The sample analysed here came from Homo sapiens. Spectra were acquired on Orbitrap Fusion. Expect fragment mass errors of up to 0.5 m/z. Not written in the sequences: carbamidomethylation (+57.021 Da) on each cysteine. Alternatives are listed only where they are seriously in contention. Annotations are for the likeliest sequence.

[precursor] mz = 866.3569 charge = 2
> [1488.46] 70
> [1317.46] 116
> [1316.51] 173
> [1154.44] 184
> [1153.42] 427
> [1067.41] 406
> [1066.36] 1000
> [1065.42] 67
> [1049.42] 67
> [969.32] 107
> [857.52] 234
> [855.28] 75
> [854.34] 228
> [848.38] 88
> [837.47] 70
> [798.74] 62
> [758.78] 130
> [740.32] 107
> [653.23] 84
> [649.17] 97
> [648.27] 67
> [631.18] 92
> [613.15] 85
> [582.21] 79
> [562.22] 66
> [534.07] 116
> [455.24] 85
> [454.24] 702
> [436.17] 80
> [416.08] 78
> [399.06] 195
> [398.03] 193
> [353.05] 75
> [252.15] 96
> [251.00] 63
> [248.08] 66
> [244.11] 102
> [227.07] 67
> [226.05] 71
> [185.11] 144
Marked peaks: y1 (185.11), b2-H2O (226.05), b2 (244.11), b4-H2O (398.03), b4-NH3 (399.06), b4 (416.08), y4-H2O (436.17), y4 (454.24), y4 isotope (455.24), y10^2 (534.07), b5-NH3 (562.22), y5 (582.21), b6-H2O (648.27), b6-NH3 (649.17), y6 (653.23), y7 (740.32), y8 (854.34), y8 isotope (855.28), precursor-H2O^2 (857.52), y9 (969.32), y10-NH3 (1049.42), y10 (1066.36), y10 isotope (1067.41), y11 (1153.42), y11 isotope (1154.44), y12 (1316.51), y12 isotope (1317.46), y14 (1488.46)
Peptide: QDGDYSPDNSAQPGDR[+10.0083]
Confidence: firm, 99%
PTMs: a heavy SILAC label on R16
Chemical formula: C62[13C]6H100N18[15N]4O31
Monoisotopic mass: 1730.7008 Da
Share of listed intensity explained: 85%
Bond coverage: 11 of 15
Protein match: 2-oxoadipate dehydrogenase complex component E1 (DHTKD1, Q96HY7)
Organism: Homo sapiens
Residues the ladder does not order: Q1-D2, G3-D4, P13-D15